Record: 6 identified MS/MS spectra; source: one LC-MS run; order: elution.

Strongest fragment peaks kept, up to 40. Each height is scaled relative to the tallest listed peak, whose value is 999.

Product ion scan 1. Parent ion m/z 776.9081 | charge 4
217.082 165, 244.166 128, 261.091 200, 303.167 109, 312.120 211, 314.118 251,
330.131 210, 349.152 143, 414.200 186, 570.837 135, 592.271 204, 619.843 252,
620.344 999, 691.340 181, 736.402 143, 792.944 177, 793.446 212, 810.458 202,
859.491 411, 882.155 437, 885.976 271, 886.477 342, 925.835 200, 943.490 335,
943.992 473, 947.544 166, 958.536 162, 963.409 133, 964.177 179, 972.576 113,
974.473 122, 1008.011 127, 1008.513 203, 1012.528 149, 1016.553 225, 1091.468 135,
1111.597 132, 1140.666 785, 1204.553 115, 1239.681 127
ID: [Acetyl]-ATDMSQGELVHPKPHPLIVGAQLIHMDK (90%)
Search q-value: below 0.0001 | From protein: Heterochromatin protein 1-binding protein 3 (Hp1bp3, G3I486)
Marked peaks: {"b3-H2O": 312.120, "b3": 330.131, "y22³⁺": 810.458, "y24³⁺": 882.155, "y25³⁺": 925.835, "y17²⁺": 947.544, "y26³⁺": 964.177, "y9": 1012.528, "y10": 1111.597}
Likely co-fragmented peptide: NSFLQDAWGEEEK, charge 2, m/z 776.85; its peaks: b3 349.152, y8 963.409, y9 1091.468, y10 1204.553

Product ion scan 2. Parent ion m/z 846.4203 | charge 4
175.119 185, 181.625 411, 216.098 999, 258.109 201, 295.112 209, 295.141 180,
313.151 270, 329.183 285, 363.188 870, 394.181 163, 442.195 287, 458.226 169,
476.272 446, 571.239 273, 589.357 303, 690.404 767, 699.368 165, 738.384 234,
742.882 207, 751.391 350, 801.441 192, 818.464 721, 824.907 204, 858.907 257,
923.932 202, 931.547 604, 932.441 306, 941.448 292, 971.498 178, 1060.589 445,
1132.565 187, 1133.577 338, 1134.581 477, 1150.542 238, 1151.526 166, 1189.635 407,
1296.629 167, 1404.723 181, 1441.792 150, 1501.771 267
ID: SQIEQLNQQNHQQASFPSQEELQTIISEK (99%)
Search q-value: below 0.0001
Marked peaks: {"b2": 216.098, "EQ internal": 258.109, "PSQ-H2O internal": 295.141, "PSQ internal": 313.151, "b3": 329.183, "y3": 363.188, "HQQ internal": 394.181, "PSQE internal": 442.195, "b4": 458.226, "y4": 476.272, "PSQEE internal": 571.239, "y5": 589.357, "y6": 690.404, "b6": 699.368, "y13-NH3²⁺": 742.882, "y13²⁺": 751.391, "y7-NH3": 801.441, "y7": 818.464, "b15-H2O²⁺": 858.907, "y8": 931.547, "b16-H2O²⁺": 932.441, "b16²⁺": 941.448, "y9": 1060.589, "y10": 1189.635, "y12": 1404.723, "y13": 1501.771}

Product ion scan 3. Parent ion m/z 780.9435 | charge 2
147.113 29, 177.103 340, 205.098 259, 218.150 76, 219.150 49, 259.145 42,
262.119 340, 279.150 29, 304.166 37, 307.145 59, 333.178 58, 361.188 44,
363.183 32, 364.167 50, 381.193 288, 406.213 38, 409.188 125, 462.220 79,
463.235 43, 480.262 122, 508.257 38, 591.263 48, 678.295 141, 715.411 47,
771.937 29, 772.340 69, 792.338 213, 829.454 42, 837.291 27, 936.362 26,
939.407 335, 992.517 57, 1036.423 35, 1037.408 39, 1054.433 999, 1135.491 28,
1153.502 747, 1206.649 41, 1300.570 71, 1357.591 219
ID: QLLTLYNPTGTALR (90%)
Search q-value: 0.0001 | From protein: Motile sperm domain-containing protein 3 (Mospd3, G3I665)
Marked peaks: {"y7": 715.411, "precursor-H2O²⁺": 771.937, "y8": 829.454, "y9": 992.517, "y11": 1206.649}
Likely co-fragmented peptide: GFGFVDFNSEEDAK, charge 2, m/z 781.35; its peaks: y1 147.113, b2 205.098, y2 218.150, b3 262.119, y3 333.178, b4 409.188, y4 462.220, b5 508.257, y5 591.263, y6 678.295, y7 792.338, y8 939.407, y9 1054.433, y10 1153.502, y11 1300.570, y12 1357.591

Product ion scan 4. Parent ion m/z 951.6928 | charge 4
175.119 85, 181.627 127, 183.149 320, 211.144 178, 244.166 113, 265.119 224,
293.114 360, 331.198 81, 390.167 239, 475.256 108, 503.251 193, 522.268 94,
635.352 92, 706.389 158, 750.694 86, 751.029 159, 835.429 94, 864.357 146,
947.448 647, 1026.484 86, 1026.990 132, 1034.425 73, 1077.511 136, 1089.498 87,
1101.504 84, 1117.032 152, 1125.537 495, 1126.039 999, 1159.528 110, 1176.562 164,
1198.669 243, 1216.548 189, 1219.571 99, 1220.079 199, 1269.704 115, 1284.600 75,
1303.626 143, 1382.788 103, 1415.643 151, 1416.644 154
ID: YEPIPFSASMNESTPTGITDHIAQGPDPNFEESPK (90%)
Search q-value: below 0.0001 | From protein: OCIA domain-containing protein 1 (Ociad1, G3IEB4)
Marked peaks: {"PI-CO internal": 183.149, "PI internal": 211.144, "y2": 244.166, "a2": 265.119, "b2": 293.114, "y3": 331.198, "b3": 390.167, "a4": 475.256, "b4": 503.251, "y21³⁺": 750.694, "y21³⁺+i": 751.029, "y8": 947.448, "y19²⁺": 1026.484, "y19²⁺+i": 1026.990, "y21-NH3²⁺": 1117.032, "y21²⁺": 1125.537, "y21²⁺+i": 1126.039, "y10": 1159.528, "y11": 1216.548, "y23²⁺": 1219.571, "y23²⁺+i": 1220.079, "y13": 1415.643, "y13+i": 1416.644}
Likely co-fragmented peptide: GHVDILAPTVQELAALEK, charge 2, m/z 952.53; its peaks: b5 522.268, b6 635.352, b7 706.389, y11 1198.669, y12 1269.704, y13 1382.788

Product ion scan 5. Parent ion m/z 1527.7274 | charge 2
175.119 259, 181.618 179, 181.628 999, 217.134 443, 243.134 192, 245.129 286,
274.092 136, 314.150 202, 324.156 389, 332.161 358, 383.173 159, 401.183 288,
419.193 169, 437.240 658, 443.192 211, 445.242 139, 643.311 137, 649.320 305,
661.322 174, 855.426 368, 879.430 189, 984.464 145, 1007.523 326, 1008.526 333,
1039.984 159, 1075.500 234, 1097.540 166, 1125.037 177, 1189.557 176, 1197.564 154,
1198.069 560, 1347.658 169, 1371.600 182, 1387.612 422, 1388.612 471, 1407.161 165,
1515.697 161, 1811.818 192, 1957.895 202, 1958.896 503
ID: IEPFSSPPELPDVMKPQDSGGSANEQAVQ (90%)
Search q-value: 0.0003 | From protein: Elongin-B (Elob, A0A8C2MCD5)
Marked peaks: {"b2": 243.134, "PFS-H2O internal": 314.150, "PPE internal": 324.156, "PFS internal": 332.161, "PFSS internal": 419.193, "PPEL internal": 437.240, "ANEQ internal": 443.192, "y4": 445.242, "b6-H2O": 643.311, "PPELPD internal": 649.320, "b6": 661.322, "b8": 855.426, "b9": 984.464, "b10": 1097.540, "y23²⁺": 1197.564, "y14": 1387.612, "y14+i": 1388.612, "y15": 1515.697, "y19": 1957.895}

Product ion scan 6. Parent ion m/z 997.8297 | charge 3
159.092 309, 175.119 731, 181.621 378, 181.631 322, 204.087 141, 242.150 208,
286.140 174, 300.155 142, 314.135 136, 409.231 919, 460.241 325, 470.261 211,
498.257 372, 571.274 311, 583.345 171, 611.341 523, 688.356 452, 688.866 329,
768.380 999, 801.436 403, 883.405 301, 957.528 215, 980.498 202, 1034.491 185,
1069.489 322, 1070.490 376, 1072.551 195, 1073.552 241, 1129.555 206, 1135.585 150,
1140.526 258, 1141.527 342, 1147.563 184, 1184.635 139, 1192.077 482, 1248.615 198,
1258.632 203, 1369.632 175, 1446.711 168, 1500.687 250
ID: LPDTALPTLQNGTAVMDLAWDPFDPHR (90%)
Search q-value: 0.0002
Marked peaks: {"imm(W)": 159.092, "y1": 175.119, "DLA internal": 300.155, "PDT internal": 314.135, "y3": 409.231, "a5": 470.261, "b5": 498.257, "a6": 583.345, "b6": 611.341, "y6": 768.380, "y7": 883.405, "y8": 1069.489, "y8+i": 1070.490, "y9": 1140.526, "y9+i": 1141.527}

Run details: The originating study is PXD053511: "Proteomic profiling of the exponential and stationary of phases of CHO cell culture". The sample derives from Cricetulus griseus. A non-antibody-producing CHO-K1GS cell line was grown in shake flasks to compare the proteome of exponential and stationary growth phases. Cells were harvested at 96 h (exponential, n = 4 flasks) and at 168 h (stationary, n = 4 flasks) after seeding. Sample details: strain: CHO-K1GS (non-antibody producing); material: cell pellet; medium: CD FortiCHO with 4 mM L-glutamine; treatment: cycloheximide before harvest; dose: 100 µg/ml for 5 min; time: 96 h (exponential phase). Digestion: trypsin. Data were collected with HCD fragmentation on Orbitrap Eclipse.